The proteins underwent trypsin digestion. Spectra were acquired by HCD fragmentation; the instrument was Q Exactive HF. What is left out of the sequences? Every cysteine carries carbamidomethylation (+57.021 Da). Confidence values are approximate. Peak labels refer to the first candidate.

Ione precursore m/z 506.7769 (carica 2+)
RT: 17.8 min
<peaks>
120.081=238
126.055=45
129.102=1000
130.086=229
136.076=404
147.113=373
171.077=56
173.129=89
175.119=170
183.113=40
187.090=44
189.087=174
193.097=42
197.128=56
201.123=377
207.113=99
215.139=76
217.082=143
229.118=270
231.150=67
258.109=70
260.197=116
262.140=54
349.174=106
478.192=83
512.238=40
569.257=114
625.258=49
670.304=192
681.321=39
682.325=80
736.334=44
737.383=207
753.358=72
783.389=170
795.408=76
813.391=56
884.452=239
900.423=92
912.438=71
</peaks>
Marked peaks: 129.10 y1-18, 136.08 immonium Y, 147.11 y1, 884.45 y7, 120.08 immonium F, 130.09 y1-17, 737.38 y6, 260.20 y2, 478.19 int. GYQE, 753.36 b6, 736.33 b6-17
Best candidate: KFGYQEIK (prob. 0.99)
Calculated monoisotopic mass: 1011.5389 Da
Error: +0.3 ppm
Explained intensity: 50%
Bonds covered: 4 of 7
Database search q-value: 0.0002
Stretches of unproven order: G3-E6